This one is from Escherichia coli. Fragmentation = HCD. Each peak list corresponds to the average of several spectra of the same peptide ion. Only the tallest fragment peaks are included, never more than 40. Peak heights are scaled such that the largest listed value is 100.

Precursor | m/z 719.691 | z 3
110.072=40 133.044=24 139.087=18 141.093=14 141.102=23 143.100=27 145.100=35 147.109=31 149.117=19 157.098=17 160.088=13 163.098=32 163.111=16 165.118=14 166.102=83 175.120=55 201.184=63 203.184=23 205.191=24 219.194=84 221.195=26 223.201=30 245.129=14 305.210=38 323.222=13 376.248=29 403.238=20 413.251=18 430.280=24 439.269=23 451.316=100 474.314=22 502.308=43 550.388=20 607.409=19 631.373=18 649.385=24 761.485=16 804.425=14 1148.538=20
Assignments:
175.120 y1 +R
430.280 y4 +GVV
804.425 y8
1148.538 y11 +PSC[+57.0215]
376.248 b1 +[+304.2054]-A
649.385 b4 +SVS
413.251 y4-NH3
631.373 b4-H2O
133.044 imm. C(cam)
305.210 whole tag
Match: [+304.2054]-ASVSISC[+57.0215]PSC[+57.0215]SATDGVVR - high, 90%
Modifications: an iTRAQ 8-plex tag on the N-terminus, carbamidomethylation on C7 and carbamidomethylation on C10; Elemental formula: C80[13C]7H149N26[15N]O32S2; Monoisotopic mass: 2156.0509 Da; Bond coverage: 6 of 17